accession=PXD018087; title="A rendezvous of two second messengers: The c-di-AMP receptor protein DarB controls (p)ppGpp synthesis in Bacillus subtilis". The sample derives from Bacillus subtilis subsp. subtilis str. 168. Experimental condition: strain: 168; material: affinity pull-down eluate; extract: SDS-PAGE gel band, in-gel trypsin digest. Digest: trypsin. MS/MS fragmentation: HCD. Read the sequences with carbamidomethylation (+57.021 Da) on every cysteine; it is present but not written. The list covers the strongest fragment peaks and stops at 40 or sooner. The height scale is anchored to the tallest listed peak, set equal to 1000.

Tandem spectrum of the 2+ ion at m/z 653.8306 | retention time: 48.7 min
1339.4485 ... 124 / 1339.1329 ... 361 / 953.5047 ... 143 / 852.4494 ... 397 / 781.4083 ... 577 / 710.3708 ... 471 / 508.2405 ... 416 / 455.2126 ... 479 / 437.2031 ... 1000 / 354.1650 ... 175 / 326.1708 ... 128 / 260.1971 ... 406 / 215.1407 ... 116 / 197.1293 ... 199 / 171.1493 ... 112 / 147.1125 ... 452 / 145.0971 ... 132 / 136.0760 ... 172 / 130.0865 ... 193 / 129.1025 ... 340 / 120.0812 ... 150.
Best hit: (pyro)-QEITAAGYTELK
Assignment confidence: 0.99
Monoisotopic mass: 1305.6452 Da; Matched intensity: 84%; Bond coverage: 6 of 11; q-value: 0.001
Peak identities:
- b4-H2O, 437.2031
- y7, 781.4083
- b4, 455.2126
- y6, 710.3708
- y1, 147.1125
- b5-H2O, 508.2405
- y2, 260.1971
- y8, 852.4494
- y1-H2O, 129.1025
- internal-IT-H2O, 197.1293
- y1-NH3, 130.0865
- b3, 354.1650
- Y immonium, 136.0760
- a3, 326.1708
- internal-IT, 215.1407